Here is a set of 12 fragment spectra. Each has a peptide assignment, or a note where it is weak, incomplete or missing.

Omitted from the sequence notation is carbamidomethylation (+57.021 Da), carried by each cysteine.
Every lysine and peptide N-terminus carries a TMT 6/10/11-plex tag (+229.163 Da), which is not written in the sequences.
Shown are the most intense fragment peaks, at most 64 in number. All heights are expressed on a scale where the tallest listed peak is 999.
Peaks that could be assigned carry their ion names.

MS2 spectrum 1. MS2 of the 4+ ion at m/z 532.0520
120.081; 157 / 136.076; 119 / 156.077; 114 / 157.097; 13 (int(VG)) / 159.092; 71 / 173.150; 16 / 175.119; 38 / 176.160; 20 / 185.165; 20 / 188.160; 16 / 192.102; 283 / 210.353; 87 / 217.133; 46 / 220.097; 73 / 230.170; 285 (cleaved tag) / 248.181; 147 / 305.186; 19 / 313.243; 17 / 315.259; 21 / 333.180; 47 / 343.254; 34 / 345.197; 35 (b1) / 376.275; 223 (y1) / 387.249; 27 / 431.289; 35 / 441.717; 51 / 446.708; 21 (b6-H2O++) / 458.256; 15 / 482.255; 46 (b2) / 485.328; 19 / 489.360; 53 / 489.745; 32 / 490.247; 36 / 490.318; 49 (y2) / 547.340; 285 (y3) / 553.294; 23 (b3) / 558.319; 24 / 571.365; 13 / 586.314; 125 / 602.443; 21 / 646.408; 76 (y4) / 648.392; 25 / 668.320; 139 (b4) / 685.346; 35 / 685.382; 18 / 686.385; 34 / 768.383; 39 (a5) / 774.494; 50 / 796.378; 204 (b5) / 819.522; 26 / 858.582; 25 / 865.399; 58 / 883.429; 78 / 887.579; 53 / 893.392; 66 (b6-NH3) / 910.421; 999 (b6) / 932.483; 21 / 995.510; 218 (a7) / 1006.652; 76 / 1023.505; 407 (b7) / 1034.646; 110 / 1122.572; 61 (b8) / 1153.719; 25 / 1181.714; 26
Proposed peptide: DHADQNIVIMLVGNK, 0.99
Explained intensity: 56%; Bond coverage: 12 of 14

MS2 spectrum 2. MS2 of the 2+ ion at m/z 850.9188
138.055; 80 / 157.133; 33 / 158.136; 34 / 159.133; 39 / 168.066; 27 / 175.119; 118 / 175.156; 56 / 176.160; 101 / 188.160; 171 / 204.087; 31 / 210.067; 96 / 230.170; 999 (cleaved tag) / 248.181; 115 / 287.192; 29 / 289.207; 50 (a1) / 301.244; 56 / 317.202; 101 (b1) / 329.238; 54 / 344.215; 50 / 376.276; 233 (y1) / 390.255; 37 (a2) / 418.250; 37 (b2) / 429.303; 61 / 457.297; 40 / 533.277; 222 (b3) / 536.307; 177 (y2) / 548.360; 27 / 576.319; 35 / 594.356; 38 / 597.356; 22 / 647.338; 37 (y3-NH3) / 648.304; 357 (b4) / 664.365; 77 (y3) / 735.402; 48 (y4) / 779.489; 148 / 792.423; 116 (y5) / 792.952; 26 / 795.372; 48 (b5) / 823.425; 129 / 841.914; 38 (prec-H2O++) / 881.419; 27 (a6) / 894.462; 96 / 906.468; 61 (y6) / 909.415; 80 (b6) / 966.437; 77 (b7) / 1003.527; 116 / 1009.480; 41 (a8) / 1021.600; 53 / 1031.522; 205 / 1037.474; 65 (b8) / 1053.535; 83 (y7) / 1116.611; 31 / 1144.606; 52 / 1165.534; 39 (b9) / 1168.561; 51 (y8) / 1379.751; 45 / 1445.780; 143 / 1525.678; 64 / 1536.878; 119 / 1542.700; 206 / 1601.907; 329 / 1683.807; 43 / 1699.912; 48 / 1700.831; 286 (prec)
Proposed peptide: STDDFNGAQCK, 0.99
Explained intensity: 52%; Bond coverage: 10 of 10

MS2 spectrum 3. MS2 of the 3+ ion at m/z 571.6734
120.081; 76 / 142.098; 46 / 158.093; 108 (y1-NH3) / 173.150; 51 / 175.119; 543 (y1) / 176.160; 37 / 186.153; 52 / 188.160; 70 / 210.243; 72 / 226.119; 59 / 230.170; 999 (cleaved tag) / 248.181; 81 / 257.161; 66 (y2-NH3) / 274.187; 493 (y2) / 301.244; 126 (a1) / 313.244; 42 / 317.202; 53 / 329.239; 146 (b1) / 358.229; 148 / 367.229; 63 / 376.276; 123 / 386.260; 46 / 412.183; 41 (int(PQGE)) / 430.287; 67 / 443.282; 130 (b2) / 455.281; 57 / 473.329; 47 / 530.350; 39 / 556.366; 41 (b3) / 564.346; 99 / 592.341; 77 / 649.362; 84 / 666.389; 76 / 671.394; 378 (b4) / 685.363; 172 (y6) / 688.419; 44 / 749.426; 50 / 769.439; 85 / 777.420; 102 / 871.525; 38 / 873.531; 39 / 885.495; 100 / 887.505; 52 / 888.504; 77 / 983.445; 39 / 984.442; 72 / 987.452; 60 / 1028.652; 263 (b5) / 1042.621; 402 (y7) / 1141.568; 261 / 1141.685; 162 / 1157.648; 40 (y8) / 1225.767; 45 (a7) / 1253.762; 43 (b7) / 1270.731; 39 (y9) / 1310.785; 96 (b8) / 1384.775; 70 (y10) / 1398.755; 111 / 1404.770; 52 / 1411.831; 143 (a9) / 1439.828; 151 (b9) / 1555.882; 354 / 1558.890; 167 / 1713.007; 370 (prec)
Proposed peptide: VNLDKPQGEVR, 0.99
Explained intensity: 59%; Bond coverage: 9 of 10

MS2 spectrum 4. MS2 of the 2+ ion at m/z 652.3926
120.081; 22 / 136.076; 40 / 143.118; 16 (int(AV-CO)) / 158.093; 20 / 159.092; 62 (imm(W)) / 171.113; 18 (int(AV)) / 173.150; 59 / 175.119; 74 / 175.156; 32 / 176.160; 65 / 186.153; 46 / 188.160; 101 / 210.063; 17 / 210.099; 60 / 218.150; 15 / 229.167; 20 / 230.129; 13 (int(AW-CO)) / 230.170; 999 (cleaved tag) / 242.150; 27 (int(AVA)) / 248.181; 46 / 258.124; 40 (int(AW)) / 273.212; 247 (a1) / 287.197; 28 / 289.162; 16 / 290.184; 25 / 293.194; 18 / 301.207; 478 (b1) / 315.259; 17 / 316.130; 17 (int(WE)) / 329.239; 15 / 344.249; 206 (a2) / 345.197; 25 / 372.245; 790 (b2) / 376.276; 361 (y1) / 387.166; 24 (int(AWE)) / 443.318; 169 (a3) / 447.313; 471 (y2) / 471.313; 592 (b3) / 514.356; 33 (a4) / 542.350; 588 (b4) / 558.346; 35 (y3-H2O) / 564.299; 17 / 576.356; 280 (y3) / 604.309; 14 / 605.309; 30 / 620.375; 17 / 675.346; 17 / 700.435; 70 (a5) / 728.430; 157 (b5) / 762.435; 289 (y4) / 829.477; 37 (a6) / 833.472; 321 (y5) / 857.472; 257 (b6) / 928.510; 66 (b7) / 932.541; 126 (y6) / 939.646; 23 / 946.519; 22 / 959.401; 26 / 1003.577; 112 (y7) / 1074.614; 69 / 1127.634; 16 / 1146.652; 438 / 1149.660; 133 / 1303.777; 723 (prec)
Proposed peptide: AAVAWEAK, 0.99
Explained intensity: 83%; Bond coverage: 7 of 7

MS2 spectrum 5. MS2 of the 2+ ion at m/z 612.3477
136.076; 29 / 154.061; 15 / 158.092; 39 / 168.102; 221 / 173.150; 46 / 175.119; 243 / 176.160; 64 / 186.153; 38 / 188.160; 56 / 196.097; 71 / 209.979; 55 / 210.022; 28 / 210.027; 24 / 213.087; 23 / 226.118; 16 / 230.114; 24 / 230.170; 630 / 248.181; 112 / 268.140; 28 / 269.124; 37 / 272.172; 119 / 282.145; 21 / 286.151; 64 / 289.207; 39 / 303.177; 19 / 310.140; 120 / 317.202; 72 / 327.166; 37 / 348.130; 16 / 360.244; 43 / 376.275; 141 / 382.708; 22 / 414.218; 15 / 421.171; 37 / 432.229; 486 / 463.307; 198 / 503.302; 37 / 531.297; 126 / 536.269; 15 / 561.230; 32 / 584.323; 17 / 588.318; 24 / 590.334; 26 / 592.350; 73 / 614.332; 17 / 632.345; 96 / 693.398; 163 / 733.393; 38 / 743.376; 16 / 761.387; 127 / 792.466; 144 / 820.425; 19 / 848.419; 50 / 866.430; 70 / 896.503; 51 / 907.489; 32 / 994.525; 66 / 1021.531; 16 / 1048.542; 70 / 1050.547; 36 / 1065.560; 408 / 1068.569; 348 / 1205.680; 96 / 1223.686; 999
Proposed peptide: no reliable match

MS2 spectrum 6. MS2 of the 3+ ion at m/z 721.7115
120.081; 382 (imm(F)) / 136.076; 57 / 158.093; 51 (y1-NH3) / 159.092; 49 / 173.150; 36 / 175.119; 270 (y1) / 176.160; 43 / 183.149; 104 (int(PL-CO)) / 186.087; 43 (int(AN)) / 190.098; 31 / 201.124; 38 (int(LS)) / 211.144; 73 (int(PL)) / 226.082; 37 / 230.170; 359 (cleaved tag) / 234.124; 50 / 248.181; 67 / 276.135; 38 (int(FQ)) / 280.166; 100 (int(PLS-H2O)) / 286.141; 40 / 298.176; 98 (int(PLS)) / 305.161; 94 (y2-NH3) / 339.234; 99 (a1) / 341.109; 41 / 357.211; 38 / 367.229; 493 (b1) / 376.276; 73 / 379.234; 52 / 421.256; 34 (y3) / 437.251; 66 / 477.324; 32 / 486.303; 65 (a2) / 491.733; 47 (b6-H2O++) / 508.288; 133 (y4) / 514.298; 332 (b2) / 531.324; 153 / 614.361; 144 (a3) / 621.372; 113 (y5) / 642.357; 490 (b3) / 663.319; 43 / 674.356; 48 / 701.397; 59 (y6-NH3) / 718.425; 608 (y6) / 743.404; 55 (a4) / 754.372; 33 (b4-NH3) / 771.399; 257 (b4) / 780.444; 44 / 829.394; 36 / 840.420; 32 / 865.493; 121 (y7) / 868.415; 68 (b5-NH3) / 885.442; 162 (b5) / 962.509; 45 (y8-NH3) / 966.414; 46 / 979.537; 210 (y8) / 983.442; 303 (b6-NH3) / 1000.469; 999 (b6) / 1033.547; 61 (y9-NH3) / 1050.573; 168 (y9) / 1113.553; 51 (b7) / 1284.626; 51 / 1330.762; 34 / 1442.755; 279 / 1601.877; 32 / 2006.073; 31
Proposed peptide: HFQENDLANFPLSVFR, 0.99
Explained intensity: 82%; Bond coverage: 14 of 15

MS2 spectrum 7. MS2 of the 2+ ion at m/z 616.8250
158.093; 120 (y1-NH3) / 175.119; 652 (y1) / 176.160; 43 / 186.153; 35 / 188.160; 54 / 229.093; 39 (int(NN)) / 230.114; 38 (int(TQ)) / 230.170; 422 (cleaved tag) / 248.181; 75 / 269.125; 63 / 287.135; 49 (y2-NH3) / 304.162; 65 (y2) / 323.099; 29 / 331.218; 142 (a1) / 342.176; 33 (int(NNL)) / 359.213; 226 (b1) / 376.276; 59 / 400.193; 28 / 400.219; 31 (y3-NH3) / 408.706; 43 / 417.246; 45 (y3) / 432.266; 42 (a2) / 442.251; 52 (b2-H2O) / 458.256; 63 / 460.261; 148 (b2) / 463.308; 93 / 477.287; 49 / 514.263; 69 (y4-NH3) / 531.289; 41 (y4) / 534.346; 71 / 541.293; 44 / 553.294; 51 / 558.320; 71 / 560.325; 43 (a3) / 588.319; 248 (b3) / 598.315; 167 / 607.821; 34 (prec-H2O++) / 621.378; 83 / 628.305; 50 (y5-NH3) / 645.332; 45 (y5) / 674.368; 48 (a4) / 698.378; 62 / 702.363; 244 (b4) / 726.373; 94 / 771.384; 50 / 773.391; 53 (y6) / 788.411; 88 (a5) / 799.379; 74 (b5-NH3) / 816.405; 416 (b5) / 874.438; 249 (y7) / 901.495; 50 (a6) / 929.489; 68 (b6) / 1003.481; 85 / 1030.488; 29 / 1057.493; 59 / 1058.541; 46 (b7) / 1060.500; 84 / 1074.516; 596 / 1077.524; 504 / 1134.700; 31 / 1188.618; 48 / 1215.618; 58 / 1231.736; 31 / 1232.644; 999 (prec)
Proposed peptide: ETQNNLER, 0.99
Explained intensity: 64%; Bond coverage: 7 of 7

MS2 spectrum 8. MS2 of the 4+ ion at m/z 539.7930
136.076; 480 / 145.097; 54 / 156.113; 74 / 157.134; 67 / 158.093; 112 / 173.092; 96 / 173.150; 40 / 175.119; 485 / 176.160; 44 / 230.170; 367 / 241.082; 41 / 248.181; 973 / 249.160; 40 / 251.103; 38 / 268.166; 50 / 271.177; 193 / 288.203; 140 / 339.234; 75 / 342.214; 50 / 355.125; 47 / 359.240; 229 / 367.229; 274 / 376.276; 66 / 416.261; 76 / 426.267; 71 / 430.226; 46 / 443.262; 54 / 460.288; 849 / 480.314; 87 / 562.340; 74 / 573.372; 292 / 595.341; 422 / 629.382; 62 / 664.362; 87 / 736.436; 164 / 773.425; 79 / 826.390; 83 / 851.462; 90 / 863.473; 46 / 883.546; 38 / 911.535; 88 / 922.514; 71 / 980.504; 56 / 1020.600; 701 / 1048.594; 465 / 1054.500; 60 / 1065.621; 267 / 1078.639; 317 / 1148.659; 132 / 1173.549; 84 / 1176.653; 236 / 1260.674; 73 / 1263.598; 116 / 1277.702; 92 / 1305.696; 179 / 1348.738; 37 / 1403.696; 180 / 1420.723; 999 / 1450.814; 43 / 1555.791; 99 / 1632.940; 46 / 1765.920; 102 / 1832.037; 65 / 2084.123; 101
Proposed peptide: no confident match

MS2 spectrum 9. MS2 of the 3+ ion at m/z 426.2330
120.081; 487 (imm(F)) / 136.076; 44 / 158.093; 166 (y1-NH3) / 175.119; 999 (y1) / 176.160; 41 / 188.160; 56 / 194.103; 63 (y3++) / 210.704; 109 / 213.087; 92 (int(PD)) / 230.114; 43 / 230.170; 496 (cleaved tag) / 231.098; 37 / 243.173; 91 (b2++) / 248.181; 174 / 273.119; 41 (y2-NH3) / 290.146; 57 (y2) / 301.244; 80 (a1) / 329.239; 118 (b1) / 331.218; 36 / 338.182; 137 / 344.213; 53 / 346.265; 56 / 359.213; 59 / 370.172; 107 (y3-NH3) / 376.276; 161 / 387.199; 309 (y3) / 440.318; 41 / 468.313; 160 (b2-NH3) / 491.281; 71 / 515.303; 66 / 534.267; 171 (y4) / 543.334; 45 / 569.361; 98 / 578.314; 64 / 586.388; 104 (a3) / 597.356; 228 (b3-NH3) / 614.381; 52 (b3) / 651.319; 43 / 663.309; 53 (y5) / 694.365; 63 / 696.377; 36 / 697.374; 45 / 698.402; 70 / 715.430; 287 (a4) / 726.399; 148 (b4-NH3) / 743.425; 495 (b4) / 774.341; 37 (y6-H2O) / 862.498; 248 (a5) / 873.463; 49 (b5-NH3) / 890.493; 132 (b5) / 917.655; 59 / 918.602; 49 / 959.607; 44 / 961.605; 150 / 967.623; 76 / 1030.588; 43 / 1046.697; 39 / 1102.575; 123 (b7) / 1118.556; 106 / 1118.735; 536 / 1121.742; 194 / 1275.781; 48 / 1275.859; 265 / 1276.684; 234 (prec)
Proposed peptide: VREEFPDR, 0.95
Explained intensity: 63%; Bond coverage: 7 of 7

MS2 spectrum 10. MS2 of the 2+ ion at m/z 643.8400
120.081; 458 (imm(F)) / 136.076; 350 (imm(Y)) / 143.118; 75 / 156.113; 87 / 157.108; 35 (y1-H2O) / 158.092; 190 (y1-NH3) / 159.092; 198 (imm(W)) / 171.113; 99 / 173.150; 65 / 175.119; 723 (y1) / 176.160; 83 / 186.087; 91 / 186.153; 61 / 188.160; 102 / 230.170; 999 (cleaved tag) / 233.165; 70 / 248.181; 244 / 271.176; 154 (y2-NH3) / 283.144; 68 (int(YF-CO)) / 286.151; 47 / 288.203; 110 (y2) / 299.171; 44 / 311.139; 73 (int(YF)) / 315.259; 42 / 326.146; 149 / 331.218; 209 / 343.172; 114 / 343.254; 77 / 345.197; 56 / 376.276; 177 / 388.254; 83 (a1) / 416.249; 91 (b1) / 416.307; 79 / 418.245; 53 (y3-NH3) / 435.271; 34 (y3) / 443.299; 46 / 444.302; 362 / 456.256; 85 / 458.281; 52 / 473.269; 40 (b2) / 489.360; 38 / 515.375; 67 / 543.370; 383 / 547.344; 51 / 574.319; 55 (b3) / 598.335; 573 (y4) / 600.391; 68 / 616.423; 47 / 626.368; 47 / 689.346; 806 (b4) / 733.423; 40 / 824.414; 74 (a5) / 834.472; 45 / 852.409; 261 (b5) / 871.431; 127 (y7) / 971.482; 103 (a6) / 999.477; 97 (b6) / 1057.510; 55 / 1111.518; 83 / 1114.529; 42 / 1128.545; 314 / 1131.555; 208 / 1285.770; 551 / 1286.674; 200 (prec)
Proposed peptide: WGTDYFLR, 0.95
Explained intensity: 57%; Bond coverage: 7 of 7

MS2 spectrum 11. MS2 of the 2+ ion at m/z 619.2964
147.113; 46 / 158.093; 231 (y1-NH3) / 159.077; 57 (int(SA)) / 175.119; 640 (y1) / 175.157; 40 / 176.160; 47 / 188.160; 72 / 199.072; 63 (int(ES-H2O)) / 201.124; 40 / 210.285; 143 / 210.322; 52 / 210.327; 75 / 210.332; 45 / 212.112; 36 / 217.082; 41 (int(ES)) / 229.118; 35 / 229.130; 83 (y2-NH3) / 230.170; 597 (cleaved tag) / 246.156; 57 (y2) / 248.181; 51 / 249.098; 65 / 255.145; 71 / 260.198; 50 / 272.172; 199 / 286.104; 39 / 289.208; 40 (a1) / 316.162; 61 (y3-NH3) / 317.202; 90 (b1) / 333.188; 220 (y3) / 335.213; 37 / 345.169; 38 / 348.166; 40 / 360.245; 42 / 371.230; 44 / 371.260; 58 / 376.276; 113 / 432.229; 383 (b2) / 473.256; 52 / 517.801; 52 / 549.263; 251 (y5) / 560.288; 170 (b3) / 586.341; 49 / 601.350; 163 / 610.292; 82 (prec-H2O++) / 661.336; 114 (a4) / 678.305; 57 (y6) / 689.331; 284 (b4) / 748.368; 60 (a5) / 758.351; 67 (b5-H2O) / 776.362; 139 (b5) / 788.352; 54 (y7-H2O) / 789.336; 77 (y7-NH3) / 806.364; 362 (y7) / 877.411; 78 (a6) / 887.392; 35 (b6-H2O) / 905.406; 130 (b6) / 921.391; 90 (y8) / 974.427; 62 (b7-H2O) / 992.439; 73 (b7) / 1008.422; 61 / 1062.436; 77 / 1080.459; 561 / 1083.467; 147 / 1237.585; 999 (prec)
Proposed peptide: SDQESESAR, 0.99
Explained intensity: 69%; Bond coverage: 8 of 8

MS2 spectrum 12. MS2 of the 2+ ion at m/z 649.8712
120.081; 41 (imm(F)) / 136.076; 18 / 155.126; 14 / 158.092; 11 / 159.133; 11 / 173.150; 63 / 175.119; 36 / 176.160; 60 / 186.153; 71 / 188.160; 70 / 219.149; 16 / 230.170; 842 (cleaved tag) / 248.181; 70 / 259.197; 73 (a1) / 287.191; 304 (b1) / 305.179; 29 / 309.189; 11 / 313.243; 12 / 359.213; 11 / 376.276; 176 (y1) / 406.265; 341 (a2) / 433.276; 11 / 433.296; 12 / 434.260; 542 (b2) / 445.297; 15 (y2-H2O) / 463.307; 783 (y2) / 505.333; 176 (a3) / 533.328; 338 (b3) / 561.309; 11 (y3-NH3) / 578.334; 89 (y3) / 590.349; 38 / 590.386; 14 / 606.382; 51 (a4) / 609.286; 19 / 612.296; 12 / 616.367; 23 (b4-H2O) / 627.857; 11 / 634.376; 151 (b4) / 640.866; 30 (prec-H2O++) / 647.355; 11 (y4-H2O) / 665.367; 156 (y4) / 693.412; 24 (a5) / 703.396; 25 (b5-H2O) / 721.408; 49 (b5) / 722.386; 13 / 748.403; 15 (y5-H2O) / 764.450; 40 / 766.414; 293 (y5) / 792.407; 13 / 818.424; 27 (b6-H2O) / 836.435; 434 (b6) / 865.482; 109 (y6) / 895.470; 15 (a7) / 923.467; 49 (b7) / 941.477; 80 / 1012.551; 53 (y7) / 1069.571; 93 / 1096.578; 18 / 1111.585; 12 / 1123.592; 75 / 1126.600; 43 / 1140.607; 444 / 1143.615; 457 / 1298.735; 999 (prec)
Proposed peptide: GFVTSDSK, 0.99
Explained intensity: 77%; Bond coverage: 7 of 7

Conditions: Digestion protease: trypsin. Analysis was carried out on Q Exactive. Multiply charged fragments may be listed at their singly charged m/z, since the data were charge-deconvoluted.